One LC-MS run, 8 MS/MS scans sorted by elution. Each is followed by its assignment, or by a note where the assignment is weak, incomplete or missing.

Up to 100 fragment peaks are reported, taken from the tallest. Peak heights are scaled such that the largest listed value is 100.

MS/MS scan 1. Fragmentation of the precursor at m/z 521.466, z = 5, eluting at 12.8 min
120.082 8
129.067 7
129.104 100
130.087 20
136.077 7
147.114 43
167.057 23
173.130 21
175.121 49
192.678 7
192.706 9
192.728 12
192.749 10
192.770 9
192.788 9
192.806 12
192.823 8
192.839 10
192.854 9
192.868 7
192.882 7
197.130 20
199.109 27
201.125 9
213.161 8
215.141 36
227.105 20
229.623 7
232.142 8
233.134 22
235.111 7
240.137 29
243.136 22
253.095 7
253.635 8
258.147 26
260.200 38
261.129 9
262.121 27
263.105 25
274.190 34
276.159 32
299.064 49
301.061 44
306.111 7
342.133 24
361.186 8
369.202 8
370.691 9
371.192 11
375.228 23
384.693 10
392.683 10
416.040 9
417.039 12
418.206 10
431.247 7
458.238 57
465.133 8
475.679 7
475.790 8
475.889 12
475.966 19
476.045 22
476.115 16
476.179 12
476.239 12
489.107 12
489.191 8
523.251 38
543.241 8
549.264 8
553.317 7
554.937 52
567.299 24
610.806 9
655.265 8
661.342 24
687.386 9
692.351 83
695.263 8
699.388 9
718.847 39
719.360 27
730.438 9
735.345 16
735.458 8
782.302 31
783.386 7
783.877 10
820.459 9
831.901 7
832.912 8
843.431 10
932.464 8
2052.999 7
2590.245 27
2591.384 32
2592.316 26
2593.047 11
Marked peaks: 175.12 y1, 215.14 a2, 229.62 y4 2+, 243.14 b2, 342.13 internal-PED, 361.19 y3, 458.24 y4, 554.94 y15 3+, 567.30 y10 2+, 610.81 y11 2+, 661.34 y12 2+, 692.35 y6, 718.85 y13 2+, 783.39 y14 2+, 820.46 y7, 831.90 y15 2+
ID: LEKVNQTQPEDTSGQQKPHPGER 90%
PTMs: none | Theoretical neutral mass: 2602.2736 Da | Explained intensity: 25% | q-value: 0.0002

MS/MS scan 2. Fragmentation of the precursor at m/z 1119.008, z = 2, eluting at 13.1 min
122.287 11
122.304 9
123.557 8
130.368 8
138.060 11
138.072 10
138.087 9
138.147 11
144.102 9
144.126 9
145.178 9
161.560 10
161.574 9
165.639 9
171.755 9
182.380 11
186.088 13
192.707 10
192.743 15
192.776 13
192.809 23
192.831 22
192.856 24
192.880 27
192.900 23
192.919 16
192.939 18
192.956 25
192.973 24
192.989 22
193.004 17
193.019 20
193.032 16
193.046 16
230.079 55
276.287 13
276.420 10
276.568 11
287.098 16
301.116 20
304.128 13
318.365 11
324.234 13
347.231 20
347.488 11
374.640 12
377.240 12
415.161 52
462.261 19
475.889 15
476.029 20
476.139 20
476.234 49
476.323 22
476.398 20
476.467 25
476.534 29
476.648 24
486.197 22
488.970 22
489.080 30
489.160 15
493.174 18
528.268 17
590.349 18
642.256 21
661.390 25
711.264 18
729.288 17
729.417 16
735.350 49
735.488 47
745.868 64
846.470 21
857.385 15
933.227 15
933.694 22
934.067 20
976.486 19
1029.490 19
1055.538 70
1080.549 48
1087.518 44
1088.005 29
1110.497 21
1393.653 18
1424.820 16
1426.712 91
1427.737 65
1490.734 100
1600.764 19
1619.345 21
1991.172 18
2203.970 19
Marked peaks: 230.08 b2, 287.10 b3, 301.12 internal-DGQ, 347.23 y3, 415.16 b4, 462.26 y4, 486.20 b5, 590.35 y5, 642.26 b7-H2O, 661.39 y6, 729.29 b8-H2O, 745.87 y14 2+, 846.47 y8, 976.49 y9-NH3, 1080.55 y10, 1110.50 prec-NH3 2+, 1393.65 y13, 1490.73 y14
ID: NDGQASSSPPSESM(+15.99)GQAKDSIK 99%
PTMs: oxidation on M14 | Theoretical neutral mass: 2235.9914 Da | Explained intensity: 27% | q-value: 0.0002

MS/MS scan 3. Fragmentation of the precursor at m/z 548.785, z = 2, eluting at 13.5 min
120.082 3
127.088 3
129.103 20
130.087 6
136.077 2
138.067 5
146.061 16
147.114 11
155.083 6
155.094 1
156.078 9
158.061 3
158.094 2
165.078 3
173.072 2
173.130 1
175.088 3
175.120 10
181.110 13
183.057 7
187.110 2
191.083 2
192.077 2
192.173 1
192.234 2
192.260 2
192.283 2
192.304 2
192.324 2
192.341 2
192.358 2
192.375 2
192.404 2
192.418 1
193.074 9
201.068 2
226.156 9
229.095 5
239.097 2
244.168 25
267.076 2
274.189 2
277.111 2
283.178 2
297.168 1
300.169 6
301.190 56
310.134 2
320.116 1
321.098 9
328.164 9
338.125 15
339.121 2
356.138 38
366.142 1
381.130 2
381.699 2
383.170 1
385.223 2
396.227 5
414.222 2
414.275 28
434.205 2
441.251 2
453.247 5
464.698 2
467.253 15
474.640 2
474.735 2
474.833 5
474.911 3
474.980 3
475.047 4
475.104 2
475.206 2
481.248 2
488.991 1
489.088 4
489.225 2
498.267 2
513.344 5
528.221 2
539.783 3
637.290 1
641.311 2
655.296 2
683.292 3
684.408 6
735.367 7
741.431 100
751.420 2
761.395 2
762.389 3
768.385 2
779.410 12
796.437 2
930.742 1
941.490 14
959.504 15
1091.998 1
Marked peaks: 158.09 y1-NH3, 175.12 y1, 274.19 y2, 338.13 b3-H2O, 356.14 b3, 539.78 prec-H2O 2+, 741.43 y6, 941.49 y8-H2O, 959.50 y8
ID: HSMKAHMVR 75%

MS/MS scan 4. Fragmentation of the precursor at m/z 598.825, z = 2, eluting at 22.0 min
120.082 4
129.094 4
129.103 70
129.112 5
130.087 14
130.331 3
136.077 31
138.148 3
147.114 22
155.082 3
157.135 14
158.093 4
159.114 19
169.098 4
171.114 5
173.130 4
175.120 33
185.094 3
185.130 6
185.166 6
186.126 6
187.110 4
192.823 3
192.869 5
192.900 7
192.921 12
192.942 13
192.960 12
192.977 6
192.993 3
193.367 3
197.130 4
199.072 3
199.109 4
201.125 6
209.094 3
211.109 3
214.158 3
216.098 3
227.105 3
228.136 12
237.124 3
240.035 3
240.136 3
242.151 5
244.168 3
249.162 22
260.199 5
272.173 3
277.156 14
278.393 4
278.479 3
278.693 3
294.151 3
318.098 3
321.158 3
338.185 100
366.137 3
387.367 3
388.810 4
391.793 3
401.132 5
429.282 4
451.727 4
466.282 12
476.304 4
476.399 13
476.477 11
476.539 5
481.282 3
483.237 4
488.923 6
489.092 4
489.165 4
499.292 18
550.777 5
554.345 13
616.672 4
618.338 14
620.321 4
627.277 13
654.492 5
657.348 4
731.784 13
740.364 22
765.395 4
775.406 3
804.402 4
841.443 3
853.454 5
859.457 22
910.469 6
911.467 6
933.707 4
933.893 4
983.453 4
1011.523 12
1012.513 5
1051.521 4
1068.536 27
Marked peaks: 136.08 Imm-Y, 158.09 y1-NH3, 169.10 b2-NH3, 175.12 y1, 186.13 b2, 216.10 internal-GTG, 321.16 y2-NH3, 338.19 y2, 627.28 y5, 740.36 y6, 841.44 b9-H2O, 853.45 y7, 859.46 b9, 910.47 y8, 911.47 y8 iso1, 1011.52 y9, 1051.52 y10-NH3, 1068.54 y10
ID: KGTGLLSSDYR 99%
PTMs: none | Theoretical neutral mass: 1195.6197 Da | Explained intensity: 35% | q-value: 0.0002

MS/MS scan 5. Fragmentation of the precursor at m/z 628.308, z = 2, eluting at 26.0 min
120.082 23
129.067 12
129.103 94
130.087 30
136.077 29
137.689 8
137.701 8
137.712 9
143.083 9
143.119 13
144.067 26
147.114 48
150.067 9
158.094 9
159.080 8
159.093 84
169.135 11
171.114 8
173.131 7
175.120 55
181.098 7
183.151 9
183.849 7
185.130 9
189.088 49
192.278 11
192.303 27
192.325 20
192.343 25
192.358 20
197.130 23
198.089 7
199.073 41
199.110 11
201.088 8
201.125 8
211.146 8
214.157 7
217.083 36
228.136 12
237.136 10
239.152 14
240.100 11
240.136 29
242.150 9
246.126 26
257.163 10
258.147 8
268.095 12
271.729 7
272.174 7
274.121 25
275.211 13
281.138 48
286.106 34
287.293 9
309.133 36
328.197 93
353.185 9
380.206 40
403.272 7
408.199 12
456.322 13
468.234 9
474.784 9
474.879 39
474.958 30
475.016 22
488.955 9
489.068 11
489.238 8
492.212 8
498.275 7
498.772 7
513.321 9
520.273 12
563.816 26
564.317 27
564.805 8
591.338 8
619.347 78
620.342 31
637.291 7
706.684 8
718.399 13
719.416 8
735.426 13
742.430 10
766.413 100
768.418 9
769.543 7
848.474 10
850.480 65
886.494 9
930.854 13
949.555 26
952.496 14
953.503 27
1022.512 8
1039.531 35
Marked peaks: 120.08 Imm-F, 129.10 y1-H2O, 130.09 y1-NH3, 147.11 y1, 159.09 Imm-W, 189.09 a2, 199.07 b2-H2O, 217.08 b2, 275.21 y2, 286.11 b3-H2O, 403.27 y3, 468.23 y7-NH3 2+, 492.21 internal-FSEQ, 520.27 y8 2+, 619.35 y5, 766.41 y6, 952.50 y7, 1022.51 y8-NH3, 1039.53 y8
ID: DTSWFSEQKK 99%
PTMs: none | Theoretical neutral mass: 1254.5881 Da | Explained intensity: 35% | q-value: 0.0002

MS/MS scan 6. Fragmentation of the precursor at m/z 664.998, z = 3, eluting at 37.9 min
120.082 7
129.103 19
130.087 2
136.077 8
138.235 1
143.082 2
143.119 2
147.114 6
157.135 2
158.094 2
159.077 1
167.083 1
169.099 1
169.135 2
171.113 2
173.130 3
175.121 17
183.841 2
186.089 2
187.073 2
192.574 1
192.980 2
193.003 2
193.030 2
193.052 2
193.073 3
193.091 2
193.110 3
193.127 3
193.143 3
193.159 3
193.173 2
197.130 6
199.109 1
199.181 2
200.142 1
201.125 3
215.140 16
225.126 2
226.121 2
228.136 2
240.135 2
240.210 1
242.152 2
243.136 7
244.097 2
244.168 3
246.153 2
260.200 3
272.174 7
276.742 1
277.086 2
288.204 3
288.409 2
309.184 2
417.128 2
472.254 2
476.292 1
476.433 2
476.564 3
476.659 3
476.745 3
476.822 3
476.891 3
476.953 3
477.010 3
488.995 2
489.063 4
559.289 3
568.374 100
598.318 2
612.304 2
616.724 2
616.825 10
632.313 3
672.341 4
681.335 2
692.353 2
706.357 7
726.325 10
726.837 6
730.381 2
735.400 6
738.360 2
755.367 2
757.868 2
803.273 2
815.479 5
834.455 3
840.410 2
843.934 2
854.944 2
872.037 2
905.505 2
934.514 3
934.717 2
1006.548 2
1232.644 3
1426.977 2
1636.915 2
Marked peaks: 120.08 Imm-F, 158.09 y1-NH3, 175.12 y1, 215.14 a2, 225.13 b2-H2O, 243.14 b2, 472.25 y4, 559.29 y5, 616.83 y11 2+, 672.34 y12-H2O 2+, 681.34 y12 2+, 706.36 y6, 834.46 y7, 905.51 y8, 1006.55 y9, 1232.64 y11
ID: ELLEM(+15.99)EPETAKFSPAER 99%
PTMs: oxidation on M5 | Theoretical neutral mass: 1991.9510 Da | Explained intensity: 21% | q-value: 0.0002

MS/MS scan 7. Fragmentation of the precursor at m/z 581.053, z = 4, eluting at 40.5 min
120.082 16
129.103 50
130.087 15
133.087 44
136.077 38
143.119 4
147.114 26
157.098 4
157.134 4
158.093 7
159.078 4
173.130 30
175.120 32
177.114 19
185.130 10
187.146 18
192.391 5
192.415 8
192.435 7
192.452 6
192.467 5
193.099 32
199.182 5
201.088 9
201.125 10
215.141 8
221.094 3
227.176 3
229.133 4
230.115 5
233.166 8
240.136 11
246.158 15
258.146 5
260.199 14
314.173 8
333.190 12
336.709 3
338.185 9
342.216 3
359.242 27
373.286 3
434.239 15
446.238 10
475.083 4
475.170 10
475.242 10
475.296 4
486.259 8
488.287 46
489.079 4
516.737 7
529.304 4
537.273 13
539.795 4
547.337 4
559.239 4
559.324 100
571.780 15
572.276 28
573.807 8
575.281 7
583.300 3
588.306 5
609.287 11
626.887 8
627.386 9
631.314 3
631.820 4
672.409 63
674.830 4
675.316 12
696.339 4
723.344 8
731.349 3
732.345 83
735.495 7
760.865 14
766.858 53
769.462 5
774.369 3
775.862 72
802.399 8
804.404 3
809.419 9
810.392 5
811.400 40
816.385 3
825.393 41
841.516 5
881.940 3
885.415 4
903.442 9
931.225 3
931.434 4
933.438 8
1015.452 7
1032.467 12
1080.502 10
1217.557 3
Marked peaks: 157.13 internal-IA-CO, 158.09 y1-NH3, 173.13 internal-TV-CO, 175.12 y1, 185.13 internal-IA, 201.09 internal-AE, 201.13 internal-TV, 229.13 y2-NH3, 230.12 internal-QT, 246.16 y2, 314.17 internal-IAE, 336.71 y6 2+, 342.22 y3-NH3, 359.24 y3, 488.29 y4, 537.27 b9 2+, 559.32 y5, 631.31 b11 2+, 631.82 b11 2+ iso1, 672.41 y6, 674.83 b12 2+, 723.34 b13-H2O 2+, 732.35 b13 2+, 766.86 b14-H2O 2+, 775.86 b14 2+, 816.39 b15-H2O 2+, 825.39 b15 2+, 881.94 b16 2+
ID: SQTRRDTVETSSDSVIAEIAR 99%
PTMs: none | Theoretical neutral mass: 2320.1619 Da | Explained intensity: 47% | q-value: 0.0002

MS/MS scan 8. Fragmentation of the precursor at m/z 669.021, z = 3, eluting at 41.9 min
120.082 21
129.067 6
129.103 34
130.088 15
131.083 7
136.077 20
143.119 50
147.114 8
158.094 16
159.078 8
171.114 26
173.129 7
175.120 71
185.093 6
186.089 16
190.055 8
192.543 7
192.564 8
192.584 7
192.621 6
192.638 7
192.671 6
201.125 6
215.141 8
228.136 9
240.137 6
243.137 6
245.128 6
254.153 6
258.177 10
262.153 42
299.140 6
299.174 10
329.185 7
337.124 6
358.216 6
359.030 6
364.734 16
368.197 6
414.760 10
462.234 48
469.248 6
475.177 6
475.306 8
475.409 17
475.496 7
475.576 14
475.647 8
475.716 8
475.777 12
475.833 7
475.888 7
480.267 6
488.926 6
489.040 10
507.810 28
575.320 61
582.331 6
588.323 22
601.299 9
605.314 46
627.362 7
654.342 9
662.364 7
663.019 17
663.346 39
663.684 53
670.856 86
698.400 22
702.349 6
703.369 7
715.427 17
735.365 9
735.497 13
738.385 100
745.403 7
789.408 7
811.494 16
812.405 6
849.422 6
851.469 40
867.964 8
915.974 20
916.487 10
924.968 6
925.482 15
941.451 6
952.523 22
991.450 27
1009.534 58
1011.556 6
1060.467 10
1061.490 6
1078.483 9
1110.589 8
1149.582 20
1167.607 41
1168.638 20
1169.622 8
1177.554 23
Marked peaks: 158.09 y1-NH3, 175.12 y1, 258.18 y4 2+, 358.22 y6 2+, 414.76 y7 2+, 507.81 y9 2+, 601.30 b5, 627.36 y5-NH3, 663.02 prec-H2O 3+, 663.35 prec-NH3 3+, 663.68 prec-NH3 3+ iso1, 698.40 y6-NH3, 702.35 b6, 715.43 y6, 811.49 y7-NH3, 915.97 b17 2+, 924.97 y17 2+, 991.45 b9, 1060.47 b10-H2O, 1078.48 b10, 1177.55 b11
ID: RDTVETSSDSVIAEIARR 99%
PTMs: none | Theoretical neutral mass: 2004.0236 Da | Explained intensity: 25% | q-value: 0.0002

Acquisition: In terms of species, the sample is from Homo sapiens. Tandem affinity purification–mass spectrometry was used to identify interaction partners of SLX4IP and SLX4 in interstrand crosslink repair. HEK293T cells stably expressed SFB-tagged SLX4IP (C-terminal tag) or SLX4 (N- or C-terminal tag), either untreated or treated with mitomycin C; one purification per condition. Recorded for this sample: strain: HEK293T; material: cells; genotype: stable expression of C-terminal SFB-tagged SLX4IP; treatment: mitomycin C; dose: 100 ng/ml; time: 24 h; extract: tandem affinity purification (streptavidin and S-protein beads). The proteins underwent trypsin digestion. These are HCD spectra acquired on Q Exactive.